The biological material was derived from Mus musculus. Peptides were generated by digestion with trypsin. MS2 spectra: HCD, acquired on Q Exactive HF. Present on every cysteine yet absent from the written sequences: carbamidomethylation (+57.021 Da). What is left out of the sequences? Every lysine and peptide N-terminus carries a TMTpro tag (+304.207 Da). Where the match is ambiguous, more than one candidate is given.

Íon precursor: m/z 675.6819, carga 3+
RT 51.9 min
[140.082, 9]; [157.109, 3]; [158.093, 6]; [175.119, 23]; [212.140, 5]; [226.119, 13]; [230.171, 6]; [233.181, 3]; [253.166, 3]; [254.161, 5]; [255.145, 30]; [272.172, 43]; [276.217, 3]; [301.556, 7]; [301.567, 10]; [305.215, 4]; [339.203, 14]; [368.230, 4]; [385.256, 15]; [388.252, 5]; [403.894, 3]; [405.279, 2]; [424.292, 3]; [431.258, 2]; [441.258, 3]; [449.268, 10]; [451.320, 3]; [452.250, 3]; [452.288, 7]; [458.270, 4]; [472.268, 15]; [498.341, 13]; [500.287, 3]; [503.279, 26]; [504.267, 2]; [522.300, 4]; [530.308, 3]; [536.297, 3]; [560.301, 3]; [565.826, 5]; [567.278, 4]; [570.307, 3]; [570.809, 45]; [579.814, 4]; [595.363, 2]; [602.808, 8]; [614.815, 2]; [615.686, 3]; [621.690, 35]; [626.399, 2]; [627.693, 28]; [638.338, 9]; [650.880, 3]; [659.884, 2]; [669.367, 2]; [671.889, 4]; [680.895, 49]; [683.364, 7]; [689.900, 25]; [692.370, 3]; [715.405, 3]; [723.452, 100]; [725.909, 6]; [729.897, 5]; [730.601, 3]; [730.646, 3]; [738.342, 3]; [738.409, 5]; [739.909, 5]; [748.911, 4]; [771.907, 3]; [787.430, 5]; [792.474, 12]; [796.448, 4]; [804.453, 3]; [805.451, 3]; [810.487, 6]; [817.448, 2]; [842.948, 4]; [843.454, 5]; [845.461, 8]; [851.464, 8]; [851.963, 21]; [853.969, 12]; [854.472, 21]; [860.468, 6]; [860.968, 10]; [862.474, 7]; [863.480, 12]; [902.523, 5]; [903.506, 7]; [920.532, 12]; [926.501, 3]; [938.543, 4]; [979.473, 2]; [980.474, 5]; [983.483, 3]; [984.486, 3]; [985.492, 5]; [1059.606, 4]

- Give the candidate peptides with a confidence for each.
  M[Oxidation]DGNLRQS[Phospho]PQLLPR
Est. probability: 99%
Competing matches: -

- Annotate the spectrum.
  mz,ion
157.109,y1-H2O
158.093,y1-NH3
175.119,y1
254.161,y2-H2O
255.145,y2-NH3
272.172,y2
305.215,intact tag
339.203,int(PQL)
368.230,y3-NH3
385.256,y3
441.258,int(GNLR)
452.250,b1
452.288,int(PQLL)
498.341,y4
503.279,b2-CH4SO
504.267,b6++
560.301,b3-CH4SO
567.278,b2
595.363,y10-H3PO4++
602.808,b8-H3PO4++
626.399,y5
680.895,y12-H3PO4++
692.370,y11-H2O++
723.452,y6
738.342,b4
738.409,y13-H3PO4++
771.907,b11-H3PO4++
787.430,b5-CH4SO
792.474,y7-H3PO4
920.532,y8-H3PO4